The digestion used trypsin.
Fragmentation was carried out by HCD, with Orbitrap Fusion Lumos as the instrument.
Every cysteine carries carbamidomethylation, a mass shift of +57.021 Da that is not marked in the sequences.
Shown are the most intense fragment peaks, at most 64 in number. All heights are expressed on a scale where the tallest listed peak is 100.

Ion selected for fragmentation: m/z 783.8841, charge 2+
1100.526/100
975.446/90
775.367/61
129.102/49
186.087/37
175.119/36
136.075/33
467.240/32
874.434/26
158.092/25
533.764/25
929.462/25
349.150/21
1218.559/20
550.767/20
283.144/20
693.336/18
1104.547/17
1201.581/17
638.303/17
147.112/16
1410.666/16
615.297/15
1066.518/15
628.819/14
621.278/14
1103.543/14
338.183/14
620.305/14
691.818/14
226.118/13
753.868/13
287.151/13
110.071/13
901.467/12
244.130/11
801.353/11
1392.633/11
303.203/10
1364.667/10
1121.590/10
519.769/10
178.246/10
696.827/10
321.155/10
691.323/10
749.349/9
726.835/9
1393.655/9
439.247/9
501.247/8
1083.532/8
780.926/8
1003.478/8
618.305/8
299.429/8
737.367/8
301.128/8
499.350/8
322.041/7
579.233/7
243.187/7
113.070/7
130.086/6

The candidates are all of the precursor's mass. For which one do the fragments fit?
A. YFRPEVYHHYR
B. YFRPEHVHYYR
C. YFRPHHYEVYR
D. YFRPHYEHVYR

B, i.e. YFRPEHVHYYR. b and y ions matched: 13 for A, 18 for B, 11 for C and 10 for D.

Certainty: secure, 99%
Marked peaks: [(110.071, "H immonium"), (136.075, "Y immonium"), (158.092, "y1-NH3"), (175.119, "y1"), (283.144, "a2"), (301.128, "internal HY"), (321.155, "y2-NH3"), (338.183, "y2"), (439.247, "a3"), (467.240, "b3"), (501.247, "y3"), (533.764, "b8++"), (550.767, "y8++"), (615.297, "b9++"), (620.305, "y9-NH3++"), (621.278, "y4-NH3"), (628.819, "y9++"), (638.303, "y4"), (693.336, "b5"), (696.827, "b10++"), (737.367, "y5"), (775.367, "precursor-NH3++"), (874.434, "y6"), (901.467, "a7"), (929.462, "b7"), (1003.478, "y7"), (1066.518, "b8"), (1100.526, "y8"), (1392.633, "b10")]
Likely also present: NAYDKPEMGEEGVK [z=2] - y1 147.112, b2 186.087, y3 303.203, b3 349.150, y6 618.305, y7 749.349, y9 975.446, y10 1103.543, y11 1218.559